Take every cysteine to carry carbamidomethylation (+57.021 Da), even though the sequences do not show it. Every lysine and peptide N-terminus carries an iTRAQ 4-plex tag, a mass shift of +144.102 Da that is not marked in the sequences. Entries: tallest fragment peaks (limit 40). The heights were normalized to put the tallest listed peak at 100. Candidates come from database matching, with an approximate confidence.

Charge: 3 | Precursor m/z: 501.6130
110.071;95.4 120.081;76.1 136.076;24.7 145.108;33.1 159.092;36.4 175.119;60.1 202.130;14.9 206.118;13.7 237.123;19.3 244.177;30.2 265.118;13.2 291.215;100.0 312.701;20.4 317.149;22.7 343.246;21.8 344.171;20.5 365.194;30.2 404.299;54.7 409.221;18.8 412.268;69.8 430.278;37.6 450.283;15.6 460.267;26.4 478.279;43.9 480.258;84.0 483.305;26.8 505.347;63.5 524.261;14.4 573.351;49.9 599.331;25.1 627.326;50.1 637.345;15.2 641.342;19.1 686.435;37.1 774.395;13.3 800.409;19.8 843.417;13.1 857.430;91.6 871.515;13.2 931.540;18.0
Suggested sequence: TYAFFSHTIK (0.99)
Cleavages seen: 7 of 9; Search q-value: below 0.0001; Protein match: Alpha-aminoadipic semialdehyde synthase, mitochondrial (Aass, Q99K67); Location: 105-114; Protein's organism: Mus musculus; Observed mass: 1501.817 Da; Order not shown by the fragments: T1-Y2, S6-H7
Identified fragments: y1 291.215, y2 404.299, y3 505.347, b2 409.221, b3 480.258, b4 627.326, b5 774.395, y4-H2O^2+ 312.701, b6-H2O 843.417, a4 599.331, imm H 110.071, imm F 120.081, imm Y 136.076, whole tag 145.108

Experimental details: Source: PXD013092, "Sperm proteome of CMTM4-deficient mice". Species of origin: Mus musculus. The sample: material: sperm; itraq mix: Cmtm4 knockout and wild type. Protein digestion was performed with trypsin. MS used: Q Exactive.